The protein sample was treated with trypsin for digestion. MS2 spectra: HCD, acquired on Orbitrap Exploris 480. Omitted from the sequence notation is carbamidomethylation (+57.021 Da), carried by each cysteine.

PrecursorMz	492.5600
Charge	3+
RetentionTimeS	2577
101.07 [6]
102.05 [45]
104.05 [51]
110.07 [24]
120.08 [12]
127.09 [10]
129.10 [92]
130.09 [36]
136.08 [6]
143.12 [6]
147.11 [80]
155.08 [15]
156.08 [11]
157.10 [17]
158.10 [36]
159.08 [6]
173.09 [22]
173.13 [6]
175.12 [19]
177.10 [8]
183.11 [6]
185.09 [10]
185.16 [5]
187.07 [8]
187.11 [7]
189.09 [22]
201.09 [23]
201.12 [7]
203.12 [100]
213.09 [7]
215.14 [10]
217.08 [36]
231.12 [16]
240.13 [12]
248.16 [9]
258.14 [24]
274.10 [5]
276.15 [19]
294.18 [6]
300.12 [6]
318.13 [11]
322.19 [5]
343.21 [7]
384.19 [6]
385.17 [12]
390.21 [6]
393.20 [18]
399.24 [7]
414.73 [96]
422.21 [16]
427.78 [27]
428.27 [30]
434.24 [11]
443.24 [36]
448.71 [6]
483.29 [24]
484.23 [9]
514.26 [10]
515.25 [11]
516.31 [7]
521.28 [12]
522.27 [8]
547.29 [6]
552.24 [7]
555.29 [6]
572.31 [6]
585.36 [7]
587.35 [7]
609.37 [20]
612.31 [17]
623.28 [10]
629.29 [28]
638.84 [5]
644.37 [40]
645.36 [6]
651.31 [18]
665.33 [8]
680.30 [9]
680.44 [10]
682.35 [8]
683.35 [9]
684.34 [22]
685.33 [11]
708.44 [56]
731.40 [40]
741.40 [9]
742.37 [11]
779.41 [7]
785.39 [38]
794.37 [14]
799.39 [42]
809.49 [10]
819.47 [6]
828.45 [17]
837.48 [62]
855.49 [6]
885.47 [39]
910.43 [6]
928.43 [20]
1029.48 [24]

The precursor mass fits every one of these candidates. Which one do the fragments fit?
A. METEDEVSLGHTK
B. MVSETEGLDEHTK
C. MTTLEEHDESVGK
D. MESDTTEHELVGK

It's B: MVSETEGLDEHTK. A count of matched b and y ions gives 2 for A, 11 for B, 1 for C and 1 for D.

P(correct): 99%
Labelled peaks:
  102.05 imm(E)
  104.05 imm(M)
  110.07 imm(H)
  129.10 y1-H2O
  130.09 y1-NH3
  147.11 y1
  203.12 a2
  231.12 b2
  248.16 y2
  300.12 internal SET-H2O
  318.13 internal SET
  514.26 y4
  515.25 y9++
  623.28 y11++
  629.29 y5
  742.37 y6
  799.39 y7
  910.43 y8-H2O
  928.43 y8
  1029.48 y9
Further peaks fit a co-eluting peptide: EIRPIVEK/2 at m/z 492.30, with y2 276.15, b3 399.24, y5 585.36, b5 609.37, b6 708.44, b7 837.48